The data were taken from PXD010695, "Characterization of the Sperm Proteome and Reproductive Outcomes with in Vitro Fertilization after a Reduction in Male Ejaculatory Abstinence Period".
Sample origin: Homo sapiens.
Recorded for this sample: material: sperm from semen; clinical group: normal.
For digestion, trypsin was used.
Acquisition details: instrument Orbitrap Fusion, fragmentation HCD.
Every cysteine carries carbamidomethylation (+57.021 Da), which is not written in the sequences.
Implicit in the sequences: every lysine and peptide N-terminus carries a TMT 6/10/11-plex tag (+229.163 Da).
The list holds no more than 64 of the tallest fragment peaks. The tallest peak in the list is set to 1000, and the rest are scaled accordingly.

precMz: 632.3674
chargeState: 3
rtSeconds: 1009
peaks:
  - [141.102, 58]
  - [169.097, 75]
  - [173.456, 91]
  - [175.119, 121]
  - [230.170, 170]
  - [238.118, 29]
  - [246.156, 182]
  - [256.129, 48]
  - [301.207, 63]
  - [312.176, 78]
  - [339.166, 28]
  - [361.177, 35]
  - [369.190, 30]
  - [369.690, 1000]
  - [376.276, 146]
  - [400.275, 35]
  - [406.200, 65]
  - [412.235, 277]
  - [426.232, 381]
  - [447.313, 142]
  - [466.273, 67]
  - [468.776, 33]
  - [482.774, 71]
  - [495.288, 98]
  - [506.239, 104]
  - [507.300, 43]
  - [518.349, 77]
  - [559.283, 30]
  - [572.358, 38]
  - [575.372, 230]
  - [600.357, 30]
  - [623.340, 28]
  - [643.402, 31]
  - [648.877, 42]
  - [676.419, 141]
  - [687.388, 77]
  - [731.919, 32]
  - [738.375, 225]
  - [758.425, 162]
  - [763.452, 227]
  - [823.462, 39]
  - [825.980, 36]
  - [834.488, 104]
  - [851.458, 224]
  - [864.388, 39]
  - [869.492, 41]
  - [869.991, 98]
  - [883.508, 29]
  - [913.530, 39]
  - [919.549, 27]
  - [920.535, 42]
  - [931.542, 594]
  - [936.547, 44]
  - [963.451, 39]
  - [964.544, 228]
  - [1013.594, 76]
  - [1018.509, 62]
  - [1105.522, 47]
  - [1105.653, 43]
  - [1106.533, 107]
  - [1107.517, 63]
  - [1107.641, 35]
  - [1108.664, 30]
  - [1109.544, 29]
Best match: GAHQN[Deamidated]IIPASTGAAK
Estimated confidence: 90%
Modified residues: deamidation on N5
Chemical formula: C77[13C]8H141N21[15N]2O25
Intensity explained: 66%
Bonds covered: 12 of 14
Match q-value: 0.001
From protein: Glyceraldehyde-3-phosphate dehydrogenase, testis-specific (GAPDHS, O14556)
Peak annotations: 141.102 = int PA-CO, 169.097 = int PA, 230.170 = tag ion, 238.118 = int PAS-H2O, 256.129 = int PAS, 312.176 = b(4)^2, 361.177 = b(5)-NH3^2, 369.690 = b(5)^2, 376.276 = y(1), 426.232 = b(6)^2, 447.313 = y(2), 466.273 = y(8)^2, 482.774 = b(7)^2, 495.288 = b(3), 518.349 = y(3), 575.372 = y(4), 623.340 = b(4), 676.419 = y(5), 738.375 = b(5), 763.452 = y(6), 823.462 = a(6), 834.488 = y(7), 851.458 = b(6), 913.530 = y(8)-H2O, 931.542 = y(8), 936.547 = a(7), 964.544 = b(7)